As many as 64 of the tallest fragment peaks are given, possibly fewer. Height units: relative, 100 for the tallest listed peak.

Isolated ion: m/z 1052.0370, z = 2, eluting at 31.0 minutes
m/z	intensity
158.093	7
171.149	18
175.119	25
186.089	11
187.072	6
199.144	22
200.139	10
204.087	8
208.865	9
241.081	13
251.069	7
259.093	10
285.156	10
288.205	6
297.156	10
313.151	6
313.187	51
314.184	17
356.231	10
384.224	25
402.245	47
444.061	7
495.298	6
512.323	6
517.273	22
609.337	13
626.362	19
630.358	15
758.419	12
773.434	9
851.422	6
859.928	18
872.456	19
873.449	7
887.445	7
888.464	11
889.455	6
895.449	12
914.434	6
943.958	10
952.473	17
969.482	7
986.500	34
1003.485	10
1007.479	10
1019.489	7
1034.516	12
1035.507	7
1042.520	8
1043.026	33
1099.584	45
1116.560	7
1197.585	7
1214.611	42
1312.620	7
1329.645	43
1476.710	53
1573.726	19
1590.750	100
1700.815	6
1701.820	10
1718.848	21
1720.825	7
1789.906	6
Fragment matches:
y1 175.119
y2 288.205
y7 873.449
b2 199.144
b3 313.187
b4 384.224
b5 512.323
b6 626.362
b7 773.434
b8 888.464
b9 1003.485
b10 1116.560
b15 1700.815
y1-NH3 158.093
y8-H2O 969.482
y10-H2O 1197.585
y11-H2O 1312.620
y13-H2O 1573.726
y14-H2O 1701.820
y14-H2O 2+ 851.422
y16-H2O 2+ 943.958
b5-NH3 495.298
b6-NH3 609.337
a2 171.149
a4 356.231
prec-H2O 2+ 1043.026
int(VNA) 285.156
int(NAK) 314.184
Peptide call: VVNAKNFDDLNNQLDDIR (0.90)
Monoisotopic mass: 2102.0392 Da | Precursor mass error: +9.6 ppm | Matched intensity: 36% | Backbone bonds with an ion: 13 of 17 | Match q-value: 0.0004 | Measured neutral mass: 2102.059 Da | Residues whose order the peaks leave open: N12-D15

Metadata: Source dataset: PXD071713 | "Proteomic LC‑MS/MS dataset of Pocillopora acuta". Taxon: Pocillopora acuta. Conditions of this sample: material: whole larvae (pool of 10); time: planula larva. Enzymatic digestion was performed using trypsin. Instrument = Q Exactive HF; fragmentation = HCD.